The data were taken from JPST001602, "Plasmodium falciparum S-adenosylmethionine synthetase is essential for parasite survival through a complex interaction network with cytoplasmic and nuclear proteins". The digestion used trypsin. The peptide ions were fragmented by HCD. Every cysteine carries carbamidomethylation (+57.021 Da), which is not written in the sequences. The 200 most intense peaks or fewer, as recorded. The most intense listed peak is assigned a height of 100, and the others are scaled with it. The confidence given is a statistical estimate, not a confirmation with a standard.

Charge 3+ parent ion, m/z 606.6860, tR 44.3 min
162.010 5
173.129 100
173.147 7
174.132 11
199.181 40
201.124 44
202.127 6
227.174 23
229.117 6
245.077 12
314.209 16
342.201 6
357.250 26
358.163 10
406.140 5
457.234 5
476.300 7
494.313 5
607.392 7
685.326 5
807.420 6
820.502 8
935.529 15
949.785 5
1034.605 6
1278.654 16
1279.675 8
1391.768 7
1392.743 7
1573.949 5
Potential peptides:
1. SILLIDEVDNVLHPLK (confidence 99%)
Formula: C83H140N20O25; Calculated mass: 1817.0299 Da; Precursor mass error: +3.5 ppm; Intensity explained: 86%; Bond coverage: 9 of 15; Measured neutral mass: 1817.036 Da
Peak assignments: 173.129 a2, 174.132 a2 isotope, 199.181 internal IL-CO, 201.124 b2, 202.127 b2 isotope, 227.174 internal IL, 229.117 internal ID, 245.077 internal DE, 314.209 b3, 342.201 internal LID, 357.250 y3, 358.163 internal IDE, 457.234 internal IDEV, 476.300 y4-H2O, 494.313 y4, 820.502 y7, 935.529 y8, 1034.605 y9, 1278.654 y11, 1391.768 y12